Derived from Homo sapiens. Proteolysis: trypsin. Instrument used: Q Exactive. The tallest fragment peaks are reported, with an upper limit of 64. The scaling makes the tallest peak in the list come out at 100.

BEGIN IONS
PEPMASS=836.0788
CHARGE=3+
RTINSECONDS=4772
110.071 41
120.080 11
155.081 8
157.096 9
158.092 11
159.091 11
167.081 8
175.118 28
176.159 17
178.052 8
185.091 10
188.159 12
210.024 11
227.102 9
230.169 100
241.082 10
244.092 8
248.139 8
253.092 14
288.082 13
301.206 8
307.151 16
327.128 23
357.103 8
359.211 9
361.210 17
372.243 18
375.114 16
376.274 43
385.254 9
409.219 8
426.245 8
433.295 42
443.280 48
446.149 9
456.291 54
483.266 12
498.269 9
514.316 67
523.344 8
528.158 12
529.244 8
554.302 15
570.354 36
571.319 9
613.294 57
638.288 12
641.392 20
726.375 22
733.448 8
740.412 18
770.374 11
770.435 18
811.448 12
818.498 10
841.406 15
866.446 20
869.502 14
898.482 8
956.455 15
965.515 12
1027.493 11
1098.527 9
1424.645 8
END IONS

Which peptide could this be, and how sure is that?
* (tmt)-MHDLN(deam)TDQENLVGTHDAPIR (prob. 0.98)

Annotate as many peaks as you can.
y1: 175.12
y3: 385.25
y4: 456.29
y5: 571.32
y8: 866.45
y9: 965.52
b1: 361.21
b2: 498.27
b3: 613.29
b3(2+): 307.15
b4: 726.38
b5: 841.41
b7(2+): 529.24
y1-17: 158.09
imm. H: 110.07
tag ion: 230.17